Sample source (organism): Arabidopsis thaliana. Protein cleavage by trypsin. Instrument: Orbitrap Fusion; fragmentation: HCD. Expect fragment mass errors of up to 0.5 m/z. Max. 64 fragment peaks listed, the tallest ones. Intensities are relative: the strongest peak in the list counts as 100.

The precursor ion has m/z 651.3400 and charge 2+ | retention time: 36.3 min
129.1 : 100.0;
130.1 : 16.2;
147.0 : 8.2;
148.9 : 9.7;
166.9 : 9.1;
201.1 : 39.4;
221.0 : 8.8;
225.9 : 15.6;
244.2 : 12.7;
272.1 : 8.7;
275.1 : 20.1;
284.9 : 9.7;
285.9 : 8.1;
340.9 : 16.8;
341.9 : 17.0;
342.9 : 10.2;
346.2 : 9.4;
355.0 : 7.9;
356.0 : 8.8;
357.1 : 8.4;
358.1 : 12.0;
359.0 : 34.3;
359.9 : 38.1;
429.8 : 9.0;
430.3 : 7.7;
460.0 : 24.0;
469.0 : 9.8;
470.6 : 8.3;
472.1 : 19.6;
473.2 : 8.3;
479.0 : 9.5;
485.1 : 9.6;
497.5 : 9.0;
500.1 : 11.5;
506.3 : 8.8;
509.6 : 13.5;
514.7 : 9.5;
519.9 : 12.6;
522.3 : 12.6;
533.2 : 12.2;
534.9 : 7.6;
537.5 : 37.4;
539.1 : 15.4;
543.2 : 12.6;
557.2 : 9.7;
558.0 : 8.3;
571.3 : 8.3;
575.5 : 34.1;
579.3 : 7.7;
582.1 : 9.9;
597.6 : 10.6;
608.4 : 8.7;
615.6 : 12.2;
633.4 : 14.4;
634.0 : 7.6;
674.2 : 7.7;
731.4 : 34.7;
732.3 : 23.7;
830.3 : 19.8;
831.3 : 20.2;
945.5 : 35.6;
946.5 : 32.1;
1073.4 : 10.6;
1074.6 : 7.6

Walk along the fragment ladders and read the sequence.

Neutral mass 1300.665 Da (precursor m/z 651.3400, 2+).

Here is the y series, read from the C-terminus and starting from water plus a proton (19.018):
y1 147.0: +128.0 = K/Q
y 275.1: +128.1 = a gap that may be K/Q, or A + G (this step gives no order)
y 346.2: +71.1 = A
y 460.0: +113.8 = N
y 575.5: +115.5 = D
y 674.2: +98.7 = V
y 731.4: +57.2 = G
y 830.3: +98.9 = V
y 945.5: +115.2 = D
y 1073.4: +127.9 = K/Q
From the last y ion up to MH+: 228.3 = a gap that may be D + L/I, or E + V, or M + P, or N + N (this step gives no order)

Start at 1.007 (a proton) and follow the b series from the N-terminus:
b 472.1: +471.1 = an unresolved gap
b 571.3: +99.2 = V

The steps fix [228.3](K/Q)DVGVDNA[128.1](K/Q), where a mass stands for residues that they leave open.

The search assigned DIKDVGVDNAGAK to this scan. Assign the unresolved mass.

The gap of 228.3 is DI, calculated 228.111.
The gap of 128.1 is GA, calculated 128.059.
Total: 1300.662 Da calculated, 1300.665 Da from the precursor.

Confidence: 99%
Assignments:
147.0	y1
275.1	y3
346.2	y4
460.0	y5
575.5	y6
674.2	y7
731.4	y8
830.3	y9
945.5	y10
1073.4	y11
537.5	y11^2+
472.1	b4
571.3	b5
129.1	y1-H2O
557.2	y6-H2O
201.1	a2
543.2	a5
473.2	b4 13C